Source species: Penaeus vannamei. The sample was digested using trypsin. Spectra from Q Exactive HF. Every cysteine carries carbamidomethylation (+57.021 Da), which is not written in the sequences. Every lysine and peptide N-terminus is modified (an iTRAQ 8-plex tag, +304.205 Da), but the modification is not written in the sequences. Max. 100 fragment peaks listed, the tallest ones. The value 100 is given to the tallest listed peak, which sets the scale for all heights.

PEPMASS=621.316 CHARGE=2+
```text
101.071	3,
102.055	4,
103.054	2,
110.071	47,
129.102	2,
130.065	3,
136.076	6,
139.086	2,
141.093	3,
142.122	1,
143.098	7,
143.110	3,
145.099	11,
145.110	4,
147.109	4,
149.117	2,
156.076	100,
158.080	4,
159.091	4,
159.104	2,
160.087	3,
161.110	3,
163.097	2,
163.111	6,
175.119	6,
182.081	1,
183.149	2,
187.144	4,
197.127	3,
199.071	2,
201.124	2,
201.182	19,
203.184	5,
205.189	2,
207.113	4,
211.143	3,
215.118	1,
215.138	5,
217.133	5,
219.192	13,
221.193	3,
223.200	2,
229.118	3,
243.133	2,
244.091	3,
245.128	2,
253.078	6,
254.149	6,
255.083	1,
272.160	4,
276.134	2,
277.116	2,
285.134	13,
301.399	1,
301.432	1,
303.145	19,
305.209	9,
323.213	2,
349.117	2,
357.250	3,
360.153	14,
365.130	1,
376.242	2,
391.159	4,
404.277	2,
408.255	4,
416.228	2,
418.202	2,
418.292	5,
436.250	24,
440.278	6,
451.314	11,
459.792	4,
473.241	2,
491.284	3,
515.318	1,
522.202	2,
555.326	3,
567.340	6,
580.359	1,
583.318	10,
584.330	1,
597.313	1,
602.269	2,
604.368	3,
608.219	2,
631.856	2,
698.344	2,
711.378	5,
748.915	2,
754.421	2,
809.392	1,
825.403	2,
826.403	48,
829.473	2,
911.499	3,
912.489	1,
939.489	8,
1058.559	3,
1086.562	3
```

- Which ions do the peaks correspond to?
  156.076: y1, 826.403: b4, 110.071: imm. H, 436.250: b1, 303.145: y2, 285.134: y2-H2O, 583.318: b2, 939.489: b5, 711.378: b3, 391.159: int. FQD, 408.255: a1, 101.071: imm. Q, 555.326: a2, 911.499: a5, 244.091: int. QD, 229.118: int. DI, 1058.559: a6, 1086.562: b6, 416.228: y3, 201.124: int. DI-CO, 276.134: int. FQ

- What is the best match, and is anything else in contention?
  #1 MFQDIFH	95%

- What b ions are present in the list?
  b1, b2, b3, b4, b5 and b6.

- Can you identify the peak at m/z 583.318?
  The identity of the m/z 583.318 peak is b2: the first 2 residues (MF), charge 1+.

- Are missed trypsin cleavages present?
  None.